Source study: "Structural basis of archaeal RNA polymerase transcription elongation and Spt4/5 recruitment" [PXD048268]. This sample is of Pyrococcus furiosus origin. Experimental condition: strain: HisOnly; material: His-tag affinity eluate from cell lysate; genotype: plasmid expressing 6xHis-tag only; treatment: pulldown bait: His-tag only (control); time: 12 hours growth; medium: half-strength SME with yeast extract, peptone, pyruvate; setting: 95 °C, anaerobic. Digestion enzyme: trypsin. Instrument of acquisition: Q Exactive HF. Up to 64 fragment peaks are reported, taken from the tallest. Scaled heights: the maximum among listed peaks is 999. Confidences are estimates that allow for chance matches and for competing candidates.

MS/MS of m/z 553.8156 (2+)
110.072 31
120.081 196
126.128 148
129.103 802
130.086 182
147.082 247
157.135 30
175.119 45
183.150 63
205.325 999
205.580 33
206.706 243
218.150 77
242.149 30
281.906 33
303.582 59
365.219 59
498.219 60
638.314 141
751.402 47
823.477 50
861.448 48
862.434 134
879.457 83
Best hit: KVQLTGDFAK
Assignment confidence: 99%
Error: +3.1 ppm
Intensity explained: 46%
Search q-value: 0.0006
Organism: Pyrococcus furiosus
Fragment annotation:
110.072 31 ?
120.081 196 F immonium
126.128 148 ?
129.103 802 y1-18
130.086 182 y1-17
147.082 247 ?
157.135 30 ?
175.119 45 ?
183.150 63 ?
205.325 999 ?
205.580 33 ?
206.706 243 ?
218.150 77 y2
242.149 30 ?
281.906 33 ?
303.582 59 ?
365.219 59 y3
498.219 60 ?
638.314 141 y6
751.402 47 y7
823.477 50 ?
861.448 48 y8-18
862.434 134 y8-17
879.457 83 y8